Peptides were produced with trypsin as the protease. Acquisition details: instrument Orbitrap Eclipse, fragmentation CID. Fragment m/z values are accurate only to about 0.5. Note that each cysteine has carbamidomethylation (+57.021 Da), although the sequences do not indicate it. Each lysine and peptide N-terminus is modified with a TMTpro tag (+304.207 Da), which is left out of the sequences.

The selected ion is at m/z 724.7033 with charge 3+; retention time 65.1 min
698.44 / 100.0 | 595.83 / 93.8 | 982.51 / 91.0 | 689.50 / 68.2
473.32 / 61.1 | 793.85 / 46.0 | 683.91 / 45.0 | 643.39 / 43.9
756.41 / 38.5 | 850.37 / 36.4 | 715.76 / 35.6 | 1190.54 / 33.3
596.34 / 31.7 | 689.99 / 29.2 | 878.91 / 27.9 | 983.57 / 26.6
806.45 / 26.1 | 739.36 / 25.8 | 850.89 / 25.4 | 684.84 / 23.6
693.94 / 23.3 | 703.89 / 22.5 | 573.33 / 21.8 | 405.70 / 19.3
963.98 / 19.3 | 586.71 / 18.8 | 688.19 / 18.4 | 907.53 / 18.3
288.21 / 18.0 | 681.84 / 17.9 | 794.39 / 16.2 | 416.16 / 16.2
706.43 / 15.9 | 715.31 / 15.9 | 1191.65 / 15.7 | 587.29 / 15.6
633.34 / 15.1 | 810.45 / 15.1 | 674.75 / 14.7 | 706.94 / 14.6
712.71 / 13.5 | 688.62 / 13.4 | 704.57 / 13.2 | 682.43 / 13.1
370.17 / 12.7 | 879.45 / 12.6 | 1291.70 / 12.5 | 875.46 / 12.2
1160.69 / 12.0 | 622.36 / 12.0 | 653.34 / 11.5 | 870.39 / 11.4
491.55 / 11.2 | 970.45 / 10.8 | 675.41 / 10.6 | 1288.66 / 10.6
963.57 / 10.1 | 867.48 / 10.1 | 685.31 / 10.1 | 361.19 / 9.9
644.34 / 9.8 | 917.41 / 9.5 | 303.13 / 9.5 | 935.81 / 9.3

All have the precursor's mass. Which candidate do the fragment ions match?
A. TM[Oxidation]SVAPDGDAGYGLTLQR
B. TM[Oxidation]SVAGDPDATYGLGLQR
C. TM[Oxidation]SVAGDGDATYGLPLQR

Answer: B, TM[Oxidation]SVAGDPDATYGLGLQR. Matched b and y ions: 8 for A, 15 for B and 11 for C.

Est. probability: 0.99
Labelled peaks: y2 303.13 | y3 416.16 | y4 473.32 | y6 643.39 | y7 806.45 | y8 907.53 | y11 1190.54 | y11 2+ 595.83 | y12 2+ 653.34 | y13 2+ 681.84 | b4 739.36 | b6 867.48 | b7 982.51 | b10 2+ 633.34 | b11 2+ 683.91 | b13 2+ 793.85 | b14 2+ 850.37 | b15 2+ 878.91 | b16 2+ 935.81 | y12-NH3 1288.66 | b3-H2O 622.36 | b12-H2O 2+ 756.41 | b5 or y16 2+ 810.45 | y6 M+1 644.34 | b7 M+1 983.57 | y11 M+1 1191.65